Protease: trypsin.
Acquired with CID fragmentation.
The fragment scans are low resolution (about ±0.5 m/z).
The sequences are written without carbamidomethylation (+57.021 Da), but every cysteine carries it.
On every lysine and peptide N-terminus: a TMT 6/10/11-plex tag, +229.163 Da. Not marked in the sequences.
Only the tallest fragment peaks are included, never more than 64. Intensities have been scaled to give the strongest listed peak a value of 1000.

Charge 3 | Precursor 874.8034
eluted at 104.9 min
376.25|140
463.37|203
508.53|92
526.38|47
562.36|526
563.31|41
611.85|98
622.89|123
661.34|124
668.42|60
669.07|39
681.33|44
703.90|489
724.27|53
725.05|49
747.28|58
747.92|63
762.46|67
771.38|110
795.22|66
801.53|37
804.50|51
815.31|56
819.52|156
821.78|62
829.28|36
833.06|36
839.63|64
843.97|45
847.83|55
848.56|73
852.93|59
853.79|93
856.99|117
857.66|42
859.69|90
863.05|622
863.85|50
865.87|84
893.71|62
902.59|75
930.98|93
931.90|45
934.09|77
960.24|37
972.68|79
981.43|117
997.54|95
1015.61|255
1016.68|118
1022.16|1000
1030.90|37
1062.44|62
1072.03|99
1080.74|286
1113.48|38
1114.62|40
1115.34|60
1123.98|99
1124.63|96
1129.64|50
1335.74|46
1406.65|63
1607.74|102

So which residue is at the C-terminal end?
Lysine, i.e. K.

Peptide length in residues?
The peptide has 21 residues.

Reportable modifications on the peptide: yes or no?
No modification to report.

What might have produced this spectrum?
AQDAGVYQCLASNPVGTVVSK (prob. 0.99)

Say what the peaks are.
376.25 -> y1, 463.37 -> y2, 562.36 -> y3, 661.34 -> y4, 762.46 -> y5, 819.52 -> y6, 1015.61 -> y8, 508.53 -> y8(2+), 1129.64 -> y9, 771.38 -> b6, 1062.44 -> b8, 611.85 -> b9(2+), 1335.74 -> b10, 668.42 -> b10(2+), 1406.65 -> b11, 703.90 -> b11(2+), 747.28 -> b12(2+), 1607.74 -> b13, 804.50 -> b13(2+), 852.93 -> b14(2+), 902.59 -> b15(2+), 930.98 -> b16(2+), 981.43 -> b17(2+), 1080.74 -> b19(2+), 1123.98 -> b20(2+), 801.53 -> y6-H2O, 997.54 -> y8-H2O, 843.97 -> b14-H2O(2+), 1022.16 -> b18-H2O(2+), 1072.03 -> b19-H2O(2+) or b19-NH3(2+), 563.31 -> y3 M+1, 1016.68 -> y8 M+1

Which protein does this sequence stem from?
Contactin-2 (Cntn2, Q61330), residues 105 to 125.

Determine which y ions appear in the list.
y1, y2, y3, y4, y5, y6, y8 and y9.

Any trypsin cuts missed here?
Zero missed sites.

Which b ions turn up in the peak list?
b6, b8, b9, b10, b11, b12, b13, b14, b15, b16, b17, b19 and b20.